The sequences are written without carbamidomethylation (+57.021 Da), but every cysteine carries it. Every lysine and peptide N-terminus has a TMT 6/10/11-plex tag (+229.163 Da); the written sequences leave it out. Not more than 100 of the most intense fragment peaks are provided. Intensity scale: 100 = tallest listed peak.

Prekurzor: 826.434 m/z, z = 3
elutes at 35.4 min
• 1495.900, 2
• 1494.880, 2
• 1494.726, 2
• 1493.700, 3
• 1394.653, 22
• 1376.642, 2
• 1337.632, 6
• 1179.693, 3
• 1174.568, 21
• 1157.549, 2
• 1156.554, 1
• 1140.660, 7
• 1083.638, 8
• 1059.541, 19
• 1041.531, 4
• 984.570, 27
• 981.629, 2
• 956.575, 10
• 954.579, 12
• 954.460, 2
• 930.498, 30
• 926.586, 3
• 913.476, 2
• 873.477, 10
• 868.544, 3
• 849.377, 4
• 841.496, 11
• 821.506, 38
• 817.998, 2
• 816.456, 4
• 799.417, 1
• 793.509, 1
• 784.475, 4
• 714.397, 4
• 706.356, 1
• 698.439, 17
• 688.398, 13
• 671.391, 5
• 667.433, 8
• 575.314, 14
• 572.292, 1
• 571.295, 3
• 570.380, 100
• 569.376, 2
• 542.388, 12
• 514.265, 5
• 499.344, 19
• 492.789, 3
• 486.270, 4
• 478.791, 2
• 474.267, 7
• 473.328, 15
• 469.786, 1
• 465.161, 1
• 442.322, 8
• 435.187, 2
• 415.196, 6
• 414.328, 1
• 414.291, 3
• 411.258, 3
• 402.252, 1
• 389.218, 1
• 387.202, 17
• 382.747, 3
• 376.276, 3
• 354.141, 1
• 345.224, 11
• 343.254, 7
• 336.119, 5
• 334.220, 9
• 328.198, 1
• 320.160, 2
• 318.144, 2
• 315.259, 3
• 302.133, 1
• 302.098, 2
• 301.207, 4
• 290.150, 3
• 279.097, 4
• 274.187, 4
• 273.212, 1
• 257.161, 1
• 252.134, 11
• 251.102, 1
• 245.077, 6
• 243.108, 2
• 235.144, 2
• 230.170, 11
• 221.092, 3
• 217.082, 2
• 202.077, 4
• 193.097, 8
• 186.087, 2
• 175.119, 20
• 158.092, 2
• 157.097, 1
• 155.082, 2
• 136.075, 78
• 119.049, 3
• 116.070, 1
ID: LVGAPPGYVGYDEGGQLTEAVR
P(correct): 99%
Mods: only the fixed ones
Share of listed intensity explained: 78%
Bond coverage: 20 of 21
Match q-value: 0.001
Order not shown by the fragments: P6-G7
Matched peaks: 136.075: immonium Y, 155.082: int PG, 157.097: int VG, 158.092: y1-NH3, 175.119: y1, 186.087: int GQ, 193.097: int GY-CO, 217.082: int DE-CO, 221.092: int GY, 230.170: cleaved tag, 243.108: int GGQ, 245.077: int DE, 251.102: int YD-CO, 252.134: int PPG, 257.161: y2-NH3, 274.187: y2, 279.097: int YD, 302.098: int DEG, 302.133: int TEA, 315.259: a1, 318.144: int PGY, 320.160: int GYV, 328.198: y3-NH3, 336.119: int GYD, 343.254: b1, 345.224: y3, 414.328: a2, 415.196: int PPGY, 435.187: int VGYD, 442.322: b2, 465.161: int GYDE, 474.267: y4, 499.344: b3, 514.265: int PPGYV, 542.388: a4, 570.380: b4, 575.314: y5, 667.433: b5, 688.398: y6, 793.509: a7, 816.456: y7, 821.506: b7, 873.477: y8, 913.476: y9-NH3, 930.498: y9, 954.460: y18 2+, 956.575: a8, 984.570: b8, 1041.531: y10-H2O, 1059.541: y10, 1083.638: b9, 1140.660: b10, 1156.554: y11-H2O, 1157.549: y11-NH3, 1174.568: y11, 1337.632: y12, 1376.642: y13-H2O, 1394.653: y13

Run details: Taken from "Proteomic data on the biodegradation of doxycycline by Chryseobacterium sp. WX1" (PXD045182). The material is from Chryseobacterium sp. P567. Recorded for this sample: strain: WX1; material: cells; time: 24 h; medium: doxycycline degradation medium. Digestion was done with trypsin. MS2 spectra: HCD, acquired on Orbitrap Exploris 480.